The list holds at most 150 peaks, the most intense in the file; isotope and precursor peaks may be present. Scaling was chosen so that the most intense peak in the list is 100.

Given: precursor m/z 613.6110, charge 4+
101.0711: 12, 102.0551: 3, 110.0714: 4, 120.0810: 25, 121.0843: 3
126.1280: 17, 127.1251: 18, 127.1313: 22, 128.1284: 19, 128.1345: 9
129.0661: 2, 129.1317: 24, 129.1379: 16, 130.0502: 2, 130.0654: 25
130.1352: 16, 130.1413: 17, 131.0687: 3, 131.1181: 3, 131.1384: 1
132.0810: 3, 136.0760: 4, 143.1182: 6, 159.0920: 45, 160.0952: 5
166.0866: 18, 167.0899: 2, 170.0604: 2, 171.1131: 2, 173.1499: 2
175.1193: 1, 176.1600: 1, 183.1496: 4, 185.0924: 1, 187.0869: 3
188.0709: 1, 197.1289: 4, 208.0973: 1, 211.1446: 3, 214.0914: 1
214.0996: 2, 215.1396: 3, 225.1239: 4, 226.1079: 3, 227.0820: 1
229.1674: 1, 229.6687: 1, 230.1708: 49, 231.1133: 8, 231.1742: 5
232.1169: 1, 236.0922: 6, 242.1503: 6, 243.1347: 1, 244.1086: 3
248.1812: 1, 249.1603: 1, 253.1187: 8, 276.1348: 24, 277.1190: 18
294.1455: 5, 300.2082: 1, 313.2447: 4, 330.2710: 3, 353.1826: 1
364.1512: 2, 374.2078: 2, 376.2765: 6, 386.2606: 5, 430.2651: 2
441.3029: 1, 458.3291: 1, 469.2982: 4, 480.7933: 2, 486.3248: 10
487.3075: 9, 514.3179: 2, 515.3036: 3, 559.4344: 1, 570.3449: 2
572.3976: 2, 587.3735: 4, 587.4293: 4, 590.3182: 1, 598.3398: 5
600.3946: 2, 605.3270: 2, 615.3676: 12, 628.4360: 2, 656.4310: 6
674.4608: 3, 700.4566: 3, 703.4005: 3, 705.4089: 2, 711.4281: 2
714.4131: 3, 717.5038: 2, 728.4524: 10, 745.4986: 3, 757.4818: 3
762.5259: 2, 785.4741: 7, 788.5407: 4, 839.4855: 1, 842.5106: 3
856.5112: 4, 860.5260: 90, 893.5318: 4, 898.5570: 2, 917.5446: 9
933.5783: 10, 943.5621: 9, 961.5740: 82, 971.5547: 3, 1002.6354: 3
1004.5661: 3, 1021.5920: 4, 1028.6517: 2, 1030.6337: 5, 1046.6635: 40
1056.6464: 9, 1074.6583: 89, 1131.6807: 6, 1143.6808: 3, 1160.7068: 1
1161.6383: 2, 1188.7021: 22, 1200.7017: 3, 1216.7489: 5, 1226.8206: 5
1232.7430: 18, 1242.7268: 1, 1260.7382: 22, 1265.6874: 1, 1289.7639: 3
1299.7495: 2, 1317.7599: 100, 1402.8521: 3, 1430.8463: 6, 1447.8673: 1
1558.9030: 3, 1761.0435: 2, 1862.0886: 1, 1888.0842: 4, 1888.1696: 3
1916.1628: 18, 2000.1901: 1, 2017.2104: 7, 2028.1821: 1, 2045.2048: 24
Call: (+229.16)-K(+229.16)SADTLWGIQK(+229.16)ELQF (confidence 99%)
Formula: C105[13C]12H186N23[15N]3O30; Backbone bonds with an ion: 14 of 14; Protein: L-lactate dehydrogenase A chain (LDHA, P00338); Order taken from the database: none
Peak labels:
101.07 Imm-Q
102.06 Imm-E
120.08 Imm-F
121.08 Imm-F isotope
126.13 reporter
127.13 reporter
127.13 reporter
128.13 reporter
128.13 reporter
129.13 reporter
129.14 reporter
130.14 reporter
130.14 reporter
131.14 reporter
143.12 internal-GI-CO
159.09 Imm-W
160.10 Imm-W isotope
166.09 y1
167.09 y1 isotope
171.11 internal-GI
197.13 internal-TL-H2O
215.14 internal-TL
225.12 internal-EL-H2O
230.17 cleaved tag
231.17 cleaved tag isotope
242.15 internal-IQ
243.13 internal-EL
244.11 internal-WG
276.13 y2-H2O
277.12 y2-NH3
294.15 y2
458.33 internal-QK(+229.16)-CO
469.30 internal-K(+229.16)E-H2O
486.32 internal-QK(+229.16)
487.31 internal-K(+229.16)E
559.43 a1
587.43 b1
600.39 internal-K(+229.16)EL
615.37 internal-QK(+229.16)E
656.43 internal-GIQK(+229.16)
674.46 b2
717.50 a3
728.45 internal-IQK(+229.16)E
745.50 b3
842.51 b4-H2O
860.53 b4
893.53 y5
933.58 a5
943.56 b5-H2O
961.57 b5
1004.57 y6-NH3
1021.59 y6
1046.66 a6
1056.65 b6-H2O
1074.66 b6
1143.68 b14^2
1232.74 a7
1242.73 b7-H2O
1260.74 b7
1289.76 a8
1299.75 b8-H2O
1317.76 b8
1402.85 a9
1430.85 b9
1558.90 b10
1888.17 a11
1916.16 b11
2017.21 a12
2028.18 b12-NH3
2045.20 b12

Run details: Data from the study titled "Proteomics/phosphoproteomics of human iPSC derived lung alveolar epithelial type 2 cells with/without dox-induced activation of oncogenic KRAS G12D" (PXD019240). Sample species: Homo sapiens. The sample: strain: iPSC line with NKX2-1 GFP and SFTPC tdTomato reporters; material: iPSC-derived alveolar epithelial type 2 cells; genotype: doxycycline-inducible KRAS G12D in AAVS1; extract: whole proteome; tmt mix: doxycycline vs vehicle. The protease used was trypsin. The peptides were measured on Q Exactive HF-X. Fragments with a clear isotope pattern were recalculated as singly charged ions.